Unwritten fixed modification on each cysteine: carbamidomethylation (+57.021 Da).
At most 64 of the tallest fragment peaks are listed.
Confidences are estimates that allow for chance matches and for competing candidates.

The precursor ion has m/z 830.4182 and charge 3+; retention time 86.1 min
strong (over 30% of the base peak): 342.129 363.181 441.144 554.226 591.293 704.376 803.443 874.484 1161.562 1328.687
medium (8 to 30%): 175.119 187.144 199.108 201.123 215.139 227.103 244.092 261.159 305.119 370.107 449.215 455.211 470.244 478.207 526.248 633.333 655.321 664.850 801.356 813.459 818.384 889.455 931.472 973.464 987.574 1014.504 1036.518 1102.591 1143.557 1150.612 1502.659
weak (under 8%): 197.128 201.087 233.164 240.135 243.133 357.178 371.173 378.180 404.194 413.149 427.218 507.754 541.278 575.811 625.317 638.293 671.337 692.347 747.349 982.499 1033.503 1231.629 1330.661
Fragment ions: y1 +R (175.119), y3 +GM (363.181), y4 +D (478.207), y5 +I (591.293), y6 +L (704.376), y7 +V (803.443), y8 +A (874.484), y9 +L (987.574), y10 +D (1102.591), y11 +E (1231.629), y12 +P (1328.687), y12(2+) (664.850), b3 +APA (240.135), b4 +M (371.173), b5 +V (470.244), b6 +A (541.278), b7 +N (655.321), b8 +Y (818.384), b9 +L (931.472), b11 +TE (1161.562), b7-NH3 (638.293), b8-NH3 (801.356), b10-H2O (1014.504), b11-H2O (1143.557), internal LT-CO (187.144), internal LT-H2O (197.128), internal EP-CO (199.108), internal LT (215.139), internal EP (227.103), internal PED (342.129), internal PEDL (455.211), internal PEDLA (526.248), internal PEDLAV (625.317)
Likeliest peptide: APAMVANYLTEPEDLAVLIDGMR (near certain)
Modified residues: none | Formula: C109H177N27O35S2 | Bond coverage: 18 of 22 | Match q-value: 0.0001 | Observed mass: 2488.233 Da

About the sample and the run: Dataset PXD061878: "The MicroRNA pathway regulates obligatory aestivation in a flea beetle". The sample is from Psylliodes chrysocephalus. The peptides result from digestion with trypsin. Data were collected with HCD fragmentation on Q Exactive.